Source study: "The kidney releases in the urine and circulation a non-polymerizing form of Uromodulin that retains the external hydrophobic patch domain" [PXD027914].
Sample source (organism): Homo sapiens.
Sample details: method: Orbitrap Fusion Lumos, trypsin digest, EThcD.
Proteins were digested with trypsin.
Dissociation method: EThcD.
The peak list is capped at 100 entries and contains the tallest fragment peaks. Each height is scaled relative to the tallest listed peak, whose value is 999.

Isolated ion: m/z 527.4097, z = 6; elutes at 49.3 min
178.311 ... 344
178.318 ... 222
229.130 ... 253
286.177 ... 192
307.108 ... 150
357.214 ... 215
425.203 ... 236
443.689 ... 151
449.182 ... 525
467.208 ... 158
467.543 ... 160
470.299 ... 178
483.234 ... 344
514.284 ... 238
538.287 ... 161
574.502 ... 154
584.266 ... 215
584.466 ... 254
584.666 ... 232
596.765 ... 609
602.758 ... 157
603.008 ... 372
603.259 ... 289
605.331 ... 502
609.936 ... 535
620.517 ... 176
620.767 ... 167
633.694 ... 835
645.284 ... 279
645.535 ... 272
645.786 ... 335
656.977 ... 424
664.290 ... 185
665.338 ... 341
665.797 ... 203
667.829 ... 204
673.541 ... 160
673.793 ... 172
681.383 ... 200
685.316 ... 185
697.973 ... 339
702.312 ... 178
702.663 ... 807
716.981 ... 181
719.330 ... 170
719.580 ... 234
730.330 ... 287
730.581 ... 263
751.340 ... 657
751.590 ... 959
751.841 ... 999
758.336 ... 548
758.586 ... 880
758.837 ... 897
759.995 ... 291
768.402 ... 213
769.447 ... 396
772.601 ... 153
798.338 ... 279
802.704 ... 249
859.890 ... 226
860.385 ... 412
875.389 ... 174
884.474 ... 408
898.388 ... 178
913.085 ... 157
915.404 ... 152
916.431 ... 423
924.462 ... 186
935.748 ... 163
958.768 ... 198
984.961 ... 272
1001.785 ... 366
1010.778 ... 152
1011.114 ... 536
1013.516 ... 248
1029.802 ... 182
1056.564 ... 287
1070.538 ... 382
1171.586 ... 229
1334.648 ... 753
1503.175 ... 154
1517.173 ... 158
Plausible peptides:
1) IEPLEVADEGTYSC(cam)HLHHHYC(cam)GLHER: 99%
Molecular formula: C136H199N41O43S2
Calculated mass: 3158.4087 Da
Precursor mass error: +1.9 ppm
Share of listed intensity explained: 26%
Bond coverage: 17 of 25
Protein match: Matrix remodeling-associated protein 8 (MXRA8, Q9BRK3)
Species: Homo sapiens
Labelled peaks:
z3	425.203
z4	538.287
z9++	596.765
z25+++	1010.778
b6	681.383
c3	357.214
c4	470.299
c7	769.447
c8	884.474
c9	1013.516
c10	1070.538
c11	1171.586
c12	1334.648
c15++	859.890
c16++	916.431
c17++	984.961
c17+++	656.977
c18+++	702.663
c20+++	802.704
c15++ M+1	860.385